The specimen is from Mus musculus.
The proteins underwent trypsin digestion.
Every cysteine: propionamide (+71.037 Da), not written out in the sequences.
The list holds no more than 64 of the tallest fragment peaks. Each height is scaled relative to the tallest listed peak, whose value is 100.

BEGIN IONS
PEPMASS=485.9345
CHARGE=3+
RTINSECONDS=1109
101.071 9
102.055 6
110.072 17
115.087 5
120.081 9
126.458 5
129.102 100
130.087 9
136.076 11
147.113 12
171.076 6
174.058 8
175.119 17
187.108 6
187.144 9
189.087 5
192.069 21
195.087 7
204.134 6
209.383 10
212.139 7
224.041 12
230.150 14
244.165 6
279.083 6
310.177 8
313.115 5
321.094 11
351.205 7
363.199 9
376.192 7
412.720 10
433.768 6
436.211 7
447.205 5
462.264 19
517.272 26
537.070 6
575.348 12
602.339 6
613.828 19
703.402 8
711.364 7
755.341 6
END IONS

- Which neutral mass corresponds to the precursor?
  The neutral mass is 1454.782 Da, from (m/z − 1.00728) × 3.

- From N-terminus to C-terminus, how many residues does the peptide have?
  It has 13 residues.

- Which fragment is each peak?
  101.071 -> imm. Q, 175.119 -> y1, 212.139 -> b2-H2O, 230.150 -> b2, 310.177 -> b3-NH3, 363.199 -> y3, 462.264 -> y4, 575.348 -> y5, 613.828 -> y11++, 703.402 -> y6

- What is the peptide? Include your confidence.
  TKPPQNSQIVTSR (99%)

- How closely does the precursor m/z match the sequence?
  Theory gives m/z 485.9353; the error is then -1.7 ppm.

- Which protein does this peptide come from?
  Centrosome-associated protein ALMS1 (Alms1, Q8K4E0), residues 2277 to 2289.